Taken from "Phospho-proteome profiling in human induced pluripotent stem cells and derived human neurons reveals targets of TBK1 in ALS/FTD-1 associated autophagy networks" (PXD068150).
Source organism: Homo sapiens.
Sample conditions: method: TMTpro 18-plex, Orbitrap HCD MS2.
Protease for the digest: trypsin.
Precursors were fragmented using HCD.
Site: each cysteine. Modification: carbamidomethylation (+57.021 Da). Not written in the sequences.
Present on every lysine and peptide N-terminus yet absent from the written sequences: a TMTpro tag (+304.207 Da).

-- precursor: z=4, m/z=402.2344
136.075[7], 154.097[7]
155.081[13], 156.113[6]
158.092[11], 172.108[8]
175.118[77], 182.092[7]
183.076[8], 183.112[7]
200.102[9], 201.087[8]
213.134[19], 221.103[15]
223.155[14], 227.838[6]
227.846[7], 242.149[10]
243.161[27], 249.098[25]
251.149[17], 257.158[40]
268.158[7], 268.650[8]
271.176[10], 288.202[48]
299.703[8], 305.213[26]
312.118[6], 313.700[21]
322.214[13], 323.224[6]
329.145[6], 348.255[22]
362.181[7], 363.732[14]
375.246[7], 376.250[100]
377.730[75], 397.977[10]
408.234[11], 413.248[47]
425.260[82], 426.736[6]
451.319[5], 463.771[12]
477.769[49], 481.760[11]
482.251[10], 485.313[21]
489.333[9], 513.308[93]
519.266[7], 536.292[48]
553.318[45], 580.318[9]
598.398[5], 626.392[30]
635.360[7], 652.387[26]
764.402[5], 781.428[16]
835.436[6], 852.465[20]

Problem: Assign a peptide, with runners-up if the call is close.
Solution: AHLQAEVQHLR
Est. probability: 99%

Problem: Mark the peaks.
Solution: y1-NH3 158.092; int QA-CO 172.108; y1 175.118; int AE-H2O 183.076; int QA 200.102; int AE 201.087; y3++ 213.134; int HL-CO 223.155; int LQ 242.149; int HL 251.149; b2++ 257.158; y4-NH3++ 268.650; y2-NH3 271.176; y2 288.202; intact tag 305.213; b3++ 313.700; int QAE 329.145; a1 348.255; b1 376.250; b4++ 377.730; prec-NH3++++ 397.977; y3-NH3 408.234; b5++ 413.248; y3 425.260; y7++ 426.736; b6++ 477.769; y8-H2O++ 481.760; y8-NH3++ 482.251; a2 485.313; b2 513.308; y4-NH3 536.292; y4 553.318; a3 598.398; b3 626.392; y5-NH3 635.360; y5 652.387; y6-NH3 764.402; y6 781.428; y7-NH3 835.436; y7 852.465